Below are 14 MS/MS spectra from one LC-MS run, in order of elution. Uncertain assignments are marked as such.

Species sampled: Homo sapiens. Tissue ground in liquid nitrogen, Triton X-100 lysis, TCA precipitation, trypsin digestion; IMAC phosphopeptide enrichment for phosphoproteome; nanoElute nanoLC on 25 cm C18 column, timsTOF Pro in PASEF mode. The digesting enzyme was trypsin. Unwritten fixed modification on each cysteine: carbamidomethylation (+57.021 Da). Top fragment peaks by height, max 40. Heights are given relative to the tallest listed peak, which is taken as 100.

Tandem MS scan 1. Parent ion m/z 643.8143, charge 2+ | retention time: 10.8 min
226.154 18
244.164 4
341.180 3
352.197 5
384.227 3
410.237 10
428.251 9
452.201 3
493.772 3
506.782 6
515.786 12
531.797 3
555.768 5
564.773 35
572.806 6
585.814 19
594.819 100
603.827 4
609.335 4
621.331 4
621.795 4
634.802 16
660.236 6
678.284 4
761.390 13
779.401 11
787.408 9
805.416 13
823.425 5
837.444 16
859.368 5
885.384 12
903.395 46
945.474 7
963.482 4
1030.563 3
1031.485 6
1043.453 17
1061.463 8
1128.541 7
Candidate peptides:
#1 GS[Phospho]PKPSPQPSPK	65%
Peak identities: 226.15 y2-H2O; 244.16 y2; 352.20 b4-H3PO4; 410.24 y4-H2O; 428.25 y4; 531.80 y10++; 594.82 parent-H3PO4++; 634.80 parent-H2O++; 761.39 b8-H3PO4; 837.44 y8; 859.37 b8; 945.47 b10-H3PO4; 1043.45 b10

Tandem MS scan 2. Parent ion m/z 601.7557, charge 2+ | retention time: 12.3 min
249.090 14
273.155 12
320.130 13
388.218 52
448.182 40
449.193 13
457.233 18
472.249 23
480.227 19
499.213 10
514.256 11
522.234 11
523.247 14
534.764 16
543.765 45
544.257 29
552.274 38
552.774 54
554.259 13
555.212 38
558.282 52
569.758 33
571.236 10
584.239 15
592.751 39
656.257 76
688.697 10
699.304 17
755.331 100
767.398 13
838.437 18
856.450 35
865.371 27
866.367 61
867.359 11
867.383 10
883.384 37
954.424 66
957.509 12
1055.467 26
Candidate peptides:
#1 M[Oxidation]TAQVTS[Phospho]PSGK	95%
Chemical formula: C45H80N13O21PS
Calculated mass: 1201.5050 Da
Precursor error: -6.8 ppm
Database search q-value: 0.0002
Peak identities: 249.09 b2; 273.16 y3-H2O; 320.13 b3; 388.22 y4; 448.18 b4; 457.23 y5-H3PO4; 552.77 parent-H3PO4++; 555.21 y5; 558.28 y6-H3PO4; 569.76 parent-CH4SO++; 592.75 parent-H2O++; 656.26 y6; 755.33 y7; 856.45 y9-H3PO4; 865.37 y8-H2O; 866.37 y8-NH3; 883.38 y8; 954.42 y9; 957.51 y10-H3PO4; 1055.47 y10

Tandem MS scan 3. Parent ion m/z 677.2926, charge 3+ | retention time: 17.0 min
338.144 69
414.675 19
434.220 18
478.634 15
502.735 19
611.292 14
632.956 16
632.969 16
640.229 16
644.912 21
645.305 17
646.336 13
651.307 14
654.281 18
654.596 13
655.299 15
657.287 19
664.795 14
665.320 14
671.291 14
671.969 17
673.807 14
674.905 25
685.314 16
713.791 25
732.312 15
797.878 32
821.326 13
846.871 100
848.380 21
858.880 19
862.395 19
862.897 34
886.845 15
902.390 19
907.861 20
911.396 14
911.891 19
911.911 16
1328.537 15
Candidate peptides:
#1 AHEPVAPPEDKES[Phospho]ESEAK	70%
#2 AHEPVAPPEDKESES[Phospho]EAK	10%
Localization is not certain.
Peak identities for the first candidate: 338.14 b3; 434.22 y4; 502.74 y9-H3PO4++; 671.29 parent-H2O+++; 685.31 b13-H3PO4++; 797.88 y15-H3PO4++; 846.87 y15++; 862.40 y16-H3PO4++; 862.90 y16-H3PO4++ isotope; 902.39 y16-H2O++; 911.40 y16++; 911.89 y16++ isotope; 1328.54 y11

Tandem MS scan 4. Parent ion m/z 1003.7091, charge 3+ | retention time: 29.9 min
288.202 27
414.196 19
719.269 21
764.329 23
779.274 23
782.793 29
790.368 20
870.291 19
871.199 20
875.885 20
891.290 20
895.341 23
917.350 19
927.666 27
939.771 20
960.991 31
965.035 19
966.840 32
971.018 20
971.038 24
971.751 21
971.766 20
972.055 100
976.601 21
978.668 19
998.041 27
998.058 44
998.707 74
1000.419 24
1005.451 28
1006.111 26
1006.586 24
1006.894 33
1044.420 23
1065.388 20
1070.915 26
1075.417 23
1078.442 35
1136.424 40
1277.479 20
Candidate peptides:
#1 VET[Phospho]QSDEENGRACEMN[Deamidated]GEECAEDLR	20%
#2 VET[Phospho]QSDEEN[Deamidated]GRACEMNGEECAEDLR	10%
Peak identities for the first candidate: 288.20 y2; 917.35 b16-H3PO4++; 971.04 parent-H3PO4+++; 998.04 parent-NH3+++; 1070.92 y18++; 1078.44 y9

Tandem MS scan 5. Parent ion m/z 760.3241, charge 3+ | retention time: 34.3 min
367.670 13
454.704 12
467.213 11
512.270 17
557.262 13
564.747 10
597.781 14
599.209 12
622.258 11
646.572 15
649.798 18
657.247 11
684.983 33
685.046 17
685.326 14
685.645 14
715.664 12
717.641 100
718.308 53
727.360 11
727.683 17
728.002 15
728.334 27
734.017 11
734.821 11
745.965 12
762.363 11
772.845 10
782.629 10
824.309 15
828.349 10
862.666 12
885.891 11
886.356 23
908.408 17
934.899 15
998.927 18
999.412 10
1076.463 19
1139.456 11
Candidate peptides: unassigned

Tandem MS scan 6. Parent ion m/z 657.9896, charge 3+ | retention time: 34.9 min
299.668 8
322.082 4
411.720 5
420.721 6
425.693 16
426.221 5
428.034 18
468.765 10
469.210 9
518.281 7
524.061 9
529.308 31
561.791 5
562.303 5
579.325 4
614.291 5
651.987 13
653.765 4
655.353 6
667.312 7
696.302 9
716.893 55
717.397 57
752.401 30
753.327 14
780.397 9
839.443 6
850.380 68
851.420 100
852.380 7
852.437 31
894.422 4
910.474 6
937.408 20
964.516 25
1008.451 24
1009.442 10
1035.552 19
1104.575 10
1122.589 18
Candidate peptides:
#1 LASGLHSNAIASPGS[Phospho]PSLGR	98%
Chemical formula: C80H135N26O30P
Calculated mass: 1970.9575 Da
Precursor error: -5.3 ppm
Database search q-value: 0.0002
Peak identities: 299.67 y6-H3PO4++; 425.69 y8++; 426.22 b9++; 469.21 y9++; 518.28 b11++; 529.31 y5; 561.79 b12++; 579.33 b6; 651.99 parent-H2O+++; 655.35 y7-H3PO4; 696.30 y6; 752.40 y8-H3PO4; 753.33 y7; 780.40 b8; 839.44 y9-H3PO4; 850.38 y8; 894.42 y18++; 910.47 y10-H3PO4; 937.41 y9; 964.52 b10; 1008.45 y10; 1035.55 b11; 1104.58 b12-H2O; 1122.59 b12

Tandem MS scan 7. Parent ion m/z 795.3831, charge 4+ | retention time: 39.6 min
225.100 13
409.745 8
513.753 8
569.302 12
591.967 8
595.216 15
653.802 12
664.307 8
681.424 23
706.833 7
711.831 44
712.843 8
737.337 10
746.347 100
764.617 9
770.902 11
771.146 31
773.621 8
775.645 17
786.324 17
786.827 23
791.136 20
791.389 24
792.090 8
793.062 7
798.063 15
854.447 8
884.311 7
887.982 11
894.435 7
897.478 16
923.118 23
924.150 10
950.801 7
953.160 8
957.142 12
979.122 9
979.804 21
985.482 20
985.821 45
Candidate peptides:
#1 SHSTPSSSVRPNS[Phospho]PSPTALAFGDHPIVQPK	20%
#2 SHST[Phospho]PSSSVRPNSPSPTALAFGDHPIVQPK	5%
#3 SHS[Phospho]TPSSSVRPNSPSPTALAFGDHPIVQPK	5%
Localization is not certain.
Peak identities for the first candidate: 225.10 b2; 409.75 y7++; 513.75 b10++; 569.30 y10++; 653.80 b13-H3PO4++; 681.42 y6; 770.90 parent-H3PO4++++; 786.32 b15-NH3++; 786.83 b15-NH3++ isotope; 791.14 parent-NH3++++; 791.39 parent-NH3++++ isotope; 887.98 y17++; 979.12 b28+++; 985.48 y28+++; 985.82 y28+++ isotope

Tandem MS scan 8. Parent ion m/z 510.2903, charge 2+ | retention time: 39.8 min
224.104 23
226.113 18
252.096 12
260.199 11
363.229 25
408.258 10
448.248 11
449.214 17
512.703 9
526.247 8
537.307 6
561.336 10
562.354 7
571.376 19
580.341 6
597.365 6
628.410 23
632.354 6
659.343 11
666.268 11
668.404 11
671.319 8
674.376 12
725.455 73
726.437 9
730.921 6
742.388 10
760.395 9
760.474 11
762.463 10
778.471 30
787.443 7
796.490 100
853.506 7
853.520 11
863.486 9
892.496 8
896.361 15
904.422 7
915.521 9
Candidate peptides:
#1 S[Dehydrated]PGAPGPLTLK	85%
Chemical formula: C47H78N12O13
Calculated mass: 1018.5811 Da
Precursor error: -14.8 ppm
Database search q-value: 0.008
Peak identities: 224.10 b3; 260.20 y2; 363.23 y7++; 449.21 b6; 571.38 y5; 628.41 y6; 659.34 b8; 725.46 y7; 742.39 b9-H2O; 760.40 b9; 778.47 y8-H2O; 796.49 y8; 853.52 y9

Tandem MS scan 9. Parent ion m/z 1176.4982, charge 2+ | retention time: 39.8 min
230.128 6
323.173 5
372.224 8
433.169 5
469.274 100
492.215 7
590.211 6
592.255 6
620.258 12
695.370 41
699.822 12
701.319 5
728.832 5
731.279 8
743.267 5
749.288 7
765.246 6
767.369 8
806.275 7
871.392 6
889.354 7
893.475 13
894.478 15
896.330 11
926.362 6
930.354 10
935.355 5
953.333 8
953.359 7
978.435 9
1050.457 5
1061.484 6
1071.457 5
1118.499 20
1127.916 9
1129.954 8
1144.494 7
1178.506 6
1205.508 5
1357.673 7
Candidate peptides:
#1 FDLDEEM[Oxidation]GPPGSS[Phospho]PTPEPPQK isolated at M+1	70%
#2 FDLDEEM[Oxidation]GPPGS[Phospho]SPTPEPPQK isolated at M+1	20%
Localization is not certain.
Peak identities for the first candidate: 323.17 int. PPQ; 372.22 y3; 469.27 y4; 620.26 b5; 695.37 y6; 699.82 y13++; 731.28 b6-H2O; 749.29 b6; 889.35 b8-CH4SO; 893.48 y8; 894.48 y8 isotope; 896.33 b7; 935.36 b8-H2O; 953.36 b8; 1357.67 y14-H3PO4

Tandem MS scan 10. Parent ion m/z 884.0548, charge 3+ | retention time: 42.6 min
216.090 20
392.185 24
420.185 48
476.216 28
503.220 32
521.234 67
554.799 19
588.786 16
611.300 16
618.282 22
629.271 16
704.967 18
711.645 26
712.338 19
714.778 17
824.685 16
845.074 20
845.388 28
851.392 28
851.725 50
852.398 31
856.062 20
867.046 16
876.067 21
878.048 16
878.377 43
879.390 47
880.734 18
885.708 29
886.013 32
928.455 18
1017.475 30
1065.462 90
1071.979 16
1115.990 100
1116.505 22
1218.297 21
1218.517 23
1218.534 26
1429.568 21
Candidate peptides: no reliable match

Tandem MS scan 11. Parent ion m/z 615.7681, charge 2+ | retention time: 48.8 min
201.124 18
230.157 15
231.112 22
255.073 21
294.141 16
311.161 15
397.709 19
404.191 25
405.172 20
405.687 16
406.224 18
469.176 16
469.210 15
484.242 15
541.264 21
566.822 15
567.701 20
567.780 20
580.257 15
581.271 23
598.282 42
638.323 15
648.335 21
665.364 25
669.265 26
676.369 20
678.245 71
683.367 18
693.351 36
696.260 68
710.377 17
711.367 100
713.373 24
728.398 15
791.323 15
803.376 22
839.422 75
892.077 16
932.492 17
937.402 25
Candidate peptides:
#1 LGES[Phospho]QTLQQF	70%
Peak identities: 294.14 y2; 404.19 y3-H2O; 405.17 y3-NH3; 598.28 b6-H3PO4; 678.25 b6-H2O; 696.26 b6; 711.37 b7-H3PO4; 791.32 b7-H2O; 839.42 b8-H3PO4; 937.40 b8

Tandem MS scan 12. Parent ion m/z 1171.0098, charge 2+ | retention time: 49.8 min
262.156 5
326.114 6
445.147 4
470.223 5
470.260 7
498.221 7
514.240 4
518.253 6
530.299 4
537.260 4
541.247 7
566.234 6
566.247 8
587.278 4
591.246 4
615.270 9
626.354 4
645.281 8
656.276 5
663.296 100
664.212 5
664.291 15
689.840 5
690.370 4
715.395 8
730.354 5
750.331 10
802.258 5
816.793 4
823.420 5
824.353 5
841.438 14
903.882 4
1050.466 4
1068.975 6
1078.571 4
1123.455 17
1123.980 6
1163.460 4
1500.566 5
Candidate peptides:
#1 LLSPAGSSGAPAS[Phospho]PACSSPPSSEF	80%
#2 LLSPAGSSGAPASPACS[Phospho]SPPSSEF	5%
Localization is not certain.
Peak identities for the first candidate: 498.22 int. PPSSE; 566.25 y5; 626.35 b7; 645.28 y6-H2O; 663.30 y6; 664.21 int. PAS[Phospho]PAC; 750.33 y7; 823.42 b10-H2O; 841.44 b10; 1078.57 b13-H3PO4; 1500.57 y14

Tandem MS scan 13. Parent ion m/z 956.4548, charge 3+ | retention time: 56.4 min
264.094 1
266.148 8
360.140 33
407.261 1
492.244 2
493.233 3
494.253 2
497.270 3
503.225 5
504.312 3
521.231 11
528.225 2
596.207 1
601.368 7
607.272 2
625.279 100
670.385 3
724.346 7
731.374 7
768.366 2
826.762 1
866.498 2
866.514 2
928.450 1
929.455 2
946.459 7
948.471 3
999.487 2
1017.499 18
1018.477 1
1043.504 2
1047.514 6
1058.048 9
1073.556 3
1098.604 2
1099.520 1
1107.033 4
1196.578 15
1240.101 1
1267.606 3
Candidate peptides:
#1 ASGSFAPISQTPPSFS[Phospho]PPPPLVPPAPED	85%
#2 ASGSFAPISQTPPS[Phospho]FSPPPPLVPPAPED	5%
Localization is not certain.
Chemical formula: C129H192N29O43P
Calculated mass: 2866.3466 Da
Precursor error: -1.4 ppm
Peak identities for the first candidate: 266.15 int. PPA; 360.14 y3; 407.26 int. PPLV; 492.24 int. PPAPE; 503.23 b6-H2O; 504.31 int. PPPLV; 521.23 b6; 528.23 y5; 596.21 int. PPSFS[Phospho]; 601.37 int. PPPPLV; 607.27 y6-H2O; 625.28 y6; 724.35 y7; 731.37 b8; 928.45 b10-H2O; 929.46 b10-H2O isotope; 946.46 b10; 1047.51 b11

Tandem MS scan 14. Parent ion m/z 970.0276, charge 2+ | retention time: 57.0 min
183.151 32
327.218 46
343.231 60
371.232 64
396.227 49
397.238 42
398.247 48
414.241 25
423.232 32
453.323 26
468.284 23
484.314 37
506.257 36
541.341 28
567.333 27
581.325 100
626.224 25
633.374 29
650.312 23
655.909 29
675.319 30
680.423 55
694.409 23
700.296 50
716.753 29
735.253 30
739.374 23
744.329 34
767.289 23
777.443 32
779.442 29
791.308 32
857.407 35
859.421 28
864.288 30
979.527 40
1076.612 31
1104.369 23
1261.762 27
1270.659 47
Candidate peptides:
#1 LGSLLPVLS[Phospho]PTSLPSPLPA	90%
Chemical formula: C87H148N19O28P
Calculated mass: 1938.0479 Da
Precursor error: -3.7 ppm
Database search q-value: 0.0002
Peak identities: 343.23 a4; 371.23 b4; 397.24 y4; 484.31 b5; 581.33 y6; 680.42 b7; 694.41 y7; 979.53 y10